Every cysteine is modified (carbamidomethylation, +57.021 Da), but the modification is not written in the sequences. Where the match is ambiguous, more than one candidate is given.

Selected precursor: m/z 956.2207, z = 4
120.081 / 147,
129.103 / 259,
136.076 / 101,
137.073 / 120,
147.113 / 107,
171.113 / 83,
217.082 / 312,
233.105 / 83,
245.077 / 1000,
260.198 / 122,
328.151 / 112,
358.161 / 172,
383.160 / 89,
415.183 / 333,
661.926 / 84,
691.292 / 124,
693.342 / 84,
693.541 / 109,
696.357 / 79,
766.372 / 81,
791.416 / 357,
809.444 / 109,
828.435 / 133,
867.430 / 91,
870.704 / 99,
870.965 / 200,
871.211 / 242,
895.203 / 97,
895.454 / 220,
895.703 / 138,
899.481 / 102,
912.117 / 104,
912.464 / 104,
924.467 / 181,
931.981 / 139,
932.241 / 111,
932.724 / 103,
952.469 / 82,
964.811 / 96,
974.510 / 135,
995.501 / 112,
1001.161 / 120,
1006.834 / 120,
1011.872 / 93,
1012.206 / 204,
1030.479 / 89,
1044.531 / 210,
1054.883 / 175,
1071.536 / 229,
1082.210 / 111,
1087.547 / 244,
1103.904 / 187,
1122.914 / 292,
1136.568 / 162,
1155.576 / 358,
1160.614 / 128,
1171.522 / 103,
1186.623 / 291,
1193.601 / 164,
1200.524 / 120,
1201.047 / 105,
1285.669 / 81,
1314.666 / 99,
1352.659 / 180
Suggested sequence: no reliable match

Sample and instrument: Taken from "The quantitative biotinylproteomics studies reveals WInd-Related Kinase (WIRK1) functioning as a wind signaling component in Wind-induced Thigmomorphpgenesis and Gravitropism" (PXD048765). The sample originates from Arabidopsis thaliana. Experimental condition: material: aerial parts; treatment: wind 4 m/s for 5 min; genotype: MKK2-TurboID transgenic. Measurements were performed with Orbitrap Fusion Lumos as the instrument.